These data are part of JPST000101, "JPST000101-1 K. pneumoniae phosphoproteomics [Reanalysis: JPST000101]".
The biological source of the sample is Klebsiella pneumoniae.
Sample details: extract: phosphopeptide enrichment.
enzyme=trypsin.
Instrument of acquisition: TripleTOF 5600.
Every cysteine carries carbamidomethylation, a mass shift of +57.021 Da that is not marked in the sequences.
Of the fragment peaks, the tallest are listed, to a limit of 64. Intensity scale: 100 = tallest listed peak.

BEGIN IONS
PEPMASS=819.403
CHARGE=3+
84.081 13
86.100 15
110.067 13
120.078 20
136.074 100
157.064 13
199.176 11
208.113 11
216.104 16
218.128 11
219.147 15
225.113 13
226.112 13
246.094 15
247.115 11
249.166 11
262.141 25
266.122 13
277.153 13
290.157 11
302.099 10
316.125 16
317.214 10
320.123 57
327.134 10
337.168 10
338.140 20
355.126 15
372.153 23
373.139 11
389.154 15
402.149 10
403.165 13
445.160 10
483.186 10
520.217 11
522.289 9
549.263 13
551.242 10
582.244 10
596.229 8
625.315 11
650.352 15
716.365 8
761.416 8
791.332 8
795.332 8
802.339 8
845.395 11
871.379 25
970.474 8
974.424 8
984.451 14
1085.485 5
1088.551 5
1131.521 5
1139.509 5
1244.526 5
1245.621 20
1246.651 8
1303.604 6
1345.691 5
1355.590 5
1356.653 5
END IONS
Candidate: SSYLISQADFVGCHQLQFIDK [0.90]
PTMs: only the fixed ones
Chemical formula: C110H166N28O34S
Calculated monoisotopic mass: 2455.1842 Da
Explained intensity: 34%
Bond coverage: 5 of 20
Stretches of unproven order: S1-Y3, L4-V11, G12-L16, F18-I19, D20-K21
Peaks accounted for: [(136.074, "Y immonium"), (320.123, "b3-H2O+"), (262.141, "y2+"), (338.140, "b3+"), (120.078, "F immonium"), (1245.621, "y10+"), (650.352, "y5+"), (84.081, "K-NH3 immonium"), (157.064, "b2-H2O+"), (522.289, "y4+")]